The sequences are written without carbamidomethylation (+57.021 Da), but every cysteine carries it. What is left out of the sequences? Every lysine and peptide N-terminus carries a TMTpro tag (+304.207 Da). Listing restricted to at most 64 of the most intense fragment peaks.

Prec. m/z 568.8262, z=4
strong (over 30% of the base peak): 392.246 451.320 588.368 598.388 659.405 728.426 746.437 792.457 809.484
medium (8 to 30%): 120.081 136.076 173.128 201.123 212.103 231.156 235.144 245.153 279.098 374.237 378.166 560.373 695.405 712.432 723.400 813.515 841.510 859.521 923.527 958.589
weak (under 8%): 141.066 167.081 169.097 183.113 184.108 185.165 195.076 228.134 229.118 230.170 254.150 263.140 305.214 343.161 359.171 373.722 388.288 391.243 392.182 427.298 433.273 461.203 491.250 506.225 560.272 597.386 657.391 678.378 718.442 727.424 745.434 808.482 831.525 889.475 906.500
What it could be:
  SPVASIVYDLNPNFK, confident
Modifications: only the fixed ones | Formula: C93[13C]14H168N20[15N]4O29 | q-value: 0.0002 | Neutral mass: 2271.276 Da
Assigned peaks: 120.08 = Imm-F, 136.08 = Imm-Y, 173.13 = int(SI-CO), 183.11 = int(SI-H2O), 184.11 = int(NP-CO), 201.12 = int(SI), 212.10 = int(NP), 228.13 = int(LN), 229.12 = int(DL), 235.14 = int(VY-CO), 263.14 = int(VY), 279.10 = int(YD), 305.21 = cleaved tag, 343.16 = int(DLN), 359.17 = int(PNF), 378.17 = int(VYD), 392.18 = int(YDL), 392.25 = b1, 451.32 = y1, 491.25 = int(IVYD), 506.23 = int(YDLN), 560.37 = a3, 588.37 = b3, 598.39 = y2, 659.41 = b4, 695.41 = y3-NH3, 712.43 = y3, 718.44 = a5, 728.43 = b5-H2O, 746.44 = b5, 792.46 = y4-NH3, 809.48 = y4, 831.53 = a6, 841.51 = b6-H2O, 859.52 = b6, 906.50 = y5-NH3, 923.53 = y5, 958.59 = b7

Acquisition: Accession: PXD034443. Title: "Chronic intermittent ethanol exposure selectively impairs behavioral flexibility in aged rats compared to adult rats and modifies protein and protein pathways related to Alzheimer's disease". Sampled organism(s): Rattus norvegicus. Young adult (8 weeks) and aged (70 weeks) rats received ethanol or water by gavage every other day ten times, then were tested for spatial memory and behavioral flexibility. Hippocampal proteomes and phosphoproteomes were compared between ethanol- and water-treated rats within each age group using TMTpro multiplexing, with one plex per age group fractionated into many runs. Experimental condition: material: hippocampus; time: young adult (8 weeks old at start); tmt mix: ethanol gavage and water gavage rats; fraction: 13. For digestion, trypsin was used. Measured on Q Exactive HF.